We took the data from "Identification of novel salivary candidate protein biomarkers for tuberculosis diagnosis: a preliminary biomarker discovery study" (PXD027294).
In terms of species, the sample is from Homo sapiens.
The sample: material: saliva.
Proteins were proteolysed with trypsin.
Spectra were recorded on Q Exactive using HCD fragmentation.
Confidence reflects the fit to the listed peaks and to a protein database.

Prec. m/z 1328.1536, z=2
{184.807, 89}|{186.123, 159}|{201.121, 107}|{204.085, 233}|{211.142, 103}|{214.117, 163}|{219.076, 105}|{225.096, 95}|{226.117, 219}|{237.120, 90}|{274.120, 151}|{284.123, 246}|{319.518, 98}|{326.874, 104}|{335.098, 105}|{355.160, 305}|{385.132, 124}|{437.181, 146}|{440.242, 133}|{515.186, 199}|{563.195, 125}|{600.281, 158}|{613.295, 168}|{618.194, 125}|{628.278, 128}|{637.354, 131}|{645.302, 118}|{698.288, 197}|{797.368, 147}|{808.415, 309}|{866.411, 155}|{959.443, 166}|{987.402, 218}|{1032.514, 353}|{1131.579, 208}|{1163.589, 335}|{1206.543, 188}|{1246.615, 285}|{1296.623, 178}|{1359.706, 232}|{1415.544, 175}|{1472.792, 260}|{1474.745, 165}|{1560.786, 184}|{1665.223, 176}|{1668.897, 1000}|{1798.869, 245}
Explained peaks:
355.16: int(PQE)
628.28: int(PQEC(cam)L)
987.40: b9+
1032.51: y9+
1131.58: y10+
1246.62: y11+
1296.62: b12+
1359.71: y12+
1472.79: y13+
1668.90: y15+
Best candidate: GGMNPQEC(cam)LPVILDVGTENEELLK (90%)
Molecular formula: C113H187N29O40S2
Theoretical neutral mass: 2654.2932 Da
Order not shown by the fragments: G1-L9, P10-V11, G16-K24